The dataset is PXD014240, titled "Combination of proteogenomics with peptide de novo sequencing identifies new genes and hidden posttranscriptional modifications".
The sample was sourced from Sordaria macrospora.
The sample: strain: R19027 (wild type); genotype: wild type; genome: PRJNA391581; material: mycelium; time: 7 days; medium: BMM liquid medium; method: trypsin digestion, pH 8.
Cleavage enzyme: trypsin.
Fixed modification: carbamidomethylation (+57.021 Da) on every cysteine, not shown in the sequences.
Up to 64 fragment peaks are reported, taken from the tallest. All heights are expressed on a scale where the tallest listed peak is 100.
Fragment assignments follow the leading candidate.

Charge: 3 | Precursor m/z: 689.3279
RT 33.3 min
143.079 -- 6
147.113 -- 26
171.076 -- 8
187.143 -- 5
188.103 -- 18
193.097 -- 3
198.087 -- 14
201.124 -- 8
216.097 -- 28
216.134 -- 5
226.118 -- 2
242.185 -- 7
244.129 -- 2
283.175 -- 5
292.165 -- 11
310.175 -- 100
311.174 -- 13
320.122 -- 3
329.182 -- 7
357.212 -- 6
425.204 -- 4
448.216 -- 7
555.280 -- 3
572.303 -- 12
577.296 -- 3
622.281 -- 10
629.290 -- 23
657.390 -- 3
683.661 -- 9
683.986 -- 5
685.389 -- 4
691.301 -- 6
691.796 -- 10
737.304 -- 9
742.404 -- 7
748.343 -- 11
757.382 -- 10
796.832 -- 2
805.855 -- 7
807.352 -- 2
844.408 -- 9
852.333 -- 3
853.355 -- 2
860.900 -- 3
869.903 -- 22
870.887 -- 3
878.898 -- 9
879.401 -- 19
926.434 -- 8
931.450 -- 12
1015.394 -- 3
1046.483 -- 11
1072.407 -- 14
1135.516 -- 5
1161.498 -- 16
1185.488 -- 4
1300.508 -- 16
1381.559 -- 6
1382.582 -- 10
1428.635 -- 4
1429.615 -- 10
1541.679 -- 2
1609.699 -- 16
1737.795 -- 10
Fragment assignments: y2 (310.175); b2 (216.097); y1 (147.113); y5 (629.290); b16-H2O^2 (869.903); b16^2 M+1 (879.401); a2 (188.103); y10 (1161.498); y14 (1609.699); b2-H2O (198.087); b3-H2O (311.174); b5 (572.303); y8 (931.450); y9 (1046.483); y2-H2O (292.165); y6 (757.382); y15 (1737.795); p-NH3^3 (683.661); b16^2 (878.898); y7 (844.408); b3 (329.182); b7 (742.404); KGFD internal (448.216); IK internal (242.185); IKD internal (357.212); y12^2 (691.301); b10 (1135.516); SK internal (216.134); b6 (685.389); y3 (425.204); y15-NH3^2 (860.900); GFD internal (320.122); b5-NH3 (555.280); a6 (657.390); y14-NH3^2 (796.832); KD internal (244.129)
Top candidate: NTIKDIGYDDSSKGFDYK [99%]
Mods: none | Calculated monoisotopic mass: 2064.9640 Da | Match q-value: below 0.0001 | Protein match: S-adenosylmethionine synthase (SMACR_04316, A0A8S8ZY57) | Protein positions: 84-101 | Order not shown by the fragments: N1-T2, G14-F15